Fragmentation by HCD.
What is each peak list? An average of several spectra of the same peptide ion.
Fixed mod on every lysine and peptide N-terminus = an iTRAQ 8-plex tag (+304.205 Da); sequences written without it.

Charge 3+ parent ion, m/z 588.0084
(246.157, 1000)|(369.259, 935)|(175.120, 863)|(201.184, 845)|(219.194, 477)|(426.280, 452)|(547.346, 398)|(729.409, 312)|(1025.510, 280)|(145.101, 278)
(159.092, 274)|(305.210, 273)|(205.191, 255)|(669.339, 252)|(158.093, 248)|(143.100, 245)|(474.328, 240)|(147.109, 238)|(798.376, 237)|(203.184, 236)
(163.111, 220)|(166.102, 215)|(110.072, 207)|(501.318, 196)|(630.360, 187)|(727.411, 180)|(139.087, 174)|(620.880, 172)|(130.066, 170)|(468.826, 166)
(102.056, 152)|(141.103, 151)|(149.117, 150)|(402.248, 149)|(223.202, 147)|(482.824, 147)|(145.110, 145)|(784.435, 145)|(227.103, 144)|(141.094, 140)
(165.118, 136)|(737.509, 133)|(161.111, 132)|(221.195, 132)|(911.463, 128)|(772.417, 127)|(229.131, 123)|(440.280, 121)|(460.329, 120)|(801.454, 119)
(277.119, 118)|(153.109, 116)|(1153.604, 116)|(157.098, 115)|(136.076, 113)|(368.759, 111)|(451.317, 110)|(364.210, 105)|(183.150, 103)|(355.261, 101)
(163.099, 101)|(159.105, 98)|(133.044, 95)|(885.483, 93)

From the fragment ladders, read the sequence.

The precursor ion (m/z 588.0084, charge 3+) has a neutral mass of 1761.003 Da.

y ladder from the C-terminus, baseline water + proton = 19.018:
y1 175.120: +156.102 = R
y2 246.157: +71.037 = A
y? 669.339: +423.182 = a gap that this step does not resolve
y? 798.376: +129.037 = E
y? 911.463: +113.087 = L/I
y? 1025.510: +114.047 = N
Delta (MH+ - last y): 736.50 = K(+304.21) with the terminal +304.21

So far the sequence reads KNLE(423.182 Da)AR, with masses in place of the unread parts. Read L as L or I.

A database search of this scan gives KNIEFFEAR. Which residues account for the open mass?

- FFE: calculated 423.179, observed 423.182
The whole peptide comes to 1761.003 Da, against 1761.003 measured.

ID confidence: 0.99
Peak labels:
175.120	y1
246.157	y2
669.339	y5
798.376	y6
911.463	y7
1025.510	y8
737.509	b1
369.259	b1(2+)
426.280	b2(2+)
482.824	b3(2+)
547.346	b4(2+)
620.880	b5(2+)
158.093	y1-NH3
229.131	y2-NH3
102.056	imm(E)
305.210	whole tag